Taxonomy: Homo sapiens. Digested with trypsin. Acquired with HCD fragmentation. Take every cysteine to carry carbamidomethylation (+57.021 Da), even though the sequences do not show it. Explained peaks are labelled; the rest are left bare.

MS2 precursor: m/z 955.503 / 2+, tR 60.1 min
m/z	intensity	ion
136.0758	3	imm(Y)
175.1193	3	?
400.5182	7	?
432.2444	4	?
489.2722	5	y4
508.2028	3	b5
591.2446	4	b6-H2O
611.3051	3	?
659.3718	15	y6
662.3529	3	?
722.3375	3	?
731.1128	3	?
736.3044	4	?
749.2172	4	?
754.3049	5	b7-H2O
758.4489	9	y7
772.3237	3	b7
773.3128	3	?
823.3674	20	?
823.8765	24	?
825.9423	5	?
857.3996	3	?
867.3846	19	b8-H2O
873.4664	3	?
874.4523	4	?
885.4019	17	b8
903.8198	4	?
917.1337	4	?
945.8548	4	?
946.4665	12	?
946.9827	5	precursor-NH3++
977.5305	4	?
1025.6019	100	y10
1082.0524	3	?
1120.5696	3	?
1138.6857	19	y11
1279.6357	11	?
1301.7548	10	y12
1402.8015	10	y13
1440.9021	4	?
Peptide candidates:
1) AYDGTTYLPGIVGLN[+0.9840]NIK: 0.50
2) AYDGTTYLPGIVGLNN[+0.9840]IK: 0.40
The fragments leave the site open.
Source protein: Ubiquitin carboxyl-terminal hydrolase 39 (USP39, Q53GS9)
Organism: Homo sapiens
Observed mass: 1908.991 Da